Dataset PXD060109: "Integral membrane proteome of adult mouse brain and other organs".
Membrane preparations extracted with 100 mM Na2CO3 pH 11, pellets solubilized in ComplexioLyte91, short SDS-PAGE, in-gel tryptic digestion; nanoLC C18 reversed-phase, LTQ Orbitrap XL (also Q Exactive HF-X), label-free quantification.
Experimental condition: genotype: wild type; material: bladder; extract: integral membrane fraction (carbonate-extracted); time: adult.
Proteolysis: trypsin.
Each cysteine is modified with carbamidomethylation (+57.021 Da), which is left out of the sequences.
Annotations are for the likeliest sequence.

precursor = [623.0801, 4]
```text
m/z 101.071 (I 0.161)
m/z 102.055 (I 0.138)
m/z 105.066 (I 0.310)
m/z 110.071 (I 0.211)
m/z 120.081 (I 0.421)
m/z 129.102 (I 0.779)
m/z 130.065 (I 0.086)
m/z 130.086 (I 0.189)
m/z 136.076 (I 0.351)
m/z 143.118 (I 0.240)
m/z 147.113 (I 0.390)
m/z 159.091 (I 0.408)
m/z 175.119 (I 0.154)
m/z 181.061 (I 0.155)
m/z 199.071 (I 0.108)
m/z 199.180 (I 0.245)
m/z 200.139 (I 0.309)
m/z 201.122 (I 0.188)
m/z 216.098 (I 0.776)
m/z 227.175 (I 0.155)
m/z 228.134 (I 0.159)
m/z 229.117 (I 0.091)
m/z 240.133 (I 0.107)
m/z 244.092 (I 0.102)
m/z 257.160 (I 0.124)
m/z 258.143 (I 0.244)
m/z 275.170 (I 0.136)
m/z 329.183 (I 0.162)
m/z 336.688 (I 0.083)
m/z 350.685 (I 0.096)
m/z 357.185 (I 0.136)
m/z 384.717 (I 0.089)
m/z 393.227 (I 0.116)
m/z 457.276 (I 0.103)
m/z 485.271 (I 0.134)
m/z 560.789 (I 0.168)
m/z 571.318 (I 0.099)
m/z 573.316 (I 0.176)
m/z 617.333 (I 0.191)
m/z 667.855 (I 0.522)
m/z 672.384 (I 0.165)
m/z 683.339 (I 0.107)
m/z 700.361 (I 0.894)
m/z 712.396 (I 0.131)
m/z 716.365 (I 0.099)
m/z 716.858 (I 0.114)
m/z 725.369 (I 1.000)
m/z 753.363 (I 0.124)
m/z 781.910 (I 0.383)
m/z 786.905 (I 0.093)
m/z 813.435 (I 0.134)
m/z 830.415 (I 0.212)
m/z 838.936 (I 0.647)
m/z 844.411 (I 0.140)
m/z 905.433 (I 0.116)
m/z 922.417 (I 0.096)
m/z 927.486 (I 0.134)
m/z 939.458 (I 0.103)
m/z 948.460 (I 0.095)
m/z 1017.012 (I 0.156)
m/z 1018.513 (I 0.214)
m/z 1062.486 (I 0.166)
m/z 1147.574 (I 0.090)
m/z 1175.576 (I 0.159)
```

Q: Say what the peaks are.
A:
m/z 147.113: y1 +K
m/z 275.170: y2 +Q
m/z 560.789: y9^2+
m/z 617.333: y10^2+ +L
m/z 667.855: y11^2+ +T
m/z 725.369: y12^2+ +D
m/z 781.910: y13^2+ +I
m/z 838.936: y14^2+ +N
m/z 1017.012: y17^2+ +NEI
m/z 216.098: b2 +SQ
m/z 329.183: b3 +I
m/z 457.276: b4 +K
m/z 571.318: b5 +N
m/z 700.361: b6 +E
m/z 350.685: b6^2+
m/z 927.486: b8 +IN
m/z 129.102: y1-18
m/z 130.086: y1-17
m/z 257.160: y2-18
m/z 258.143: y2-17
m/z 485.271: y4-17
m/z 716.365: y12-18^2+
m/z 716.858: y12-17^2+
m/z 830.415: y14-17^2+
m/z 199.071: b2-17
m/z 683.339: b6-17
m/z 200.139: IN-28 internal
m/z 201.122: ID-28 internal
m/z 228.134: IN internal
m/z 229.117: ID internal
m/z 244.092: NE internal
m/z 101.071: imm(Q)
m/z 102.055: imm(E)
m/z 120.081: imm(F)

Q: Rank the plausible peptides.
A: SQIKNEINIDTLARDEFNLQK - confident

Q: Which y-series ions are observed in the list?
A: y1, y2, y9, y10, y11, y12, y13, y14 and y17.